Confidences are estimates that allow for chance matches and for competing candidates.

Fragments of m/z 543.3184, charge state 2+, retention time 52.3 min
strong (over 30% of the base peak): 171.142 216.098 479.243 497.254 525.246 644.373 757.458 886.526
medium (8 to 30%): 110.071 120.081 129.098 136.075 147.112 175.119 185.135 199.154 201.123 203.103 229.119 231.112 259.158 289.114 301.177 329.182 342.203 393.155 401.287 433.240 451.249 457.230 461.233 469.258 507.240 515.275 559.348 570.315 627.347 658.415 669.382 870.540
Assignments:
  175.119 y1 +R
  401.287 y3 +LL
  644.373 y5 +QD
  757.458 y6 +I
  870.540 y7 +L
  216.098 b3 +SGA
  329.182 b4 +L
  627.347 y5-NH3
  342.203 int. DLL
Best candidate: SGALIQDLLR
Est. probability: 0.99
Modified residues: none; Formula: C47H84N14O15; Calculated mass: 1084.6241 Da; Mass error: -1.7 ppm; Measured neutral mass: 1084.622 Da; Residues the ladder does not order: S1-A3, Q6-D7

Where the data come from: Digestion enzyme: trypsin.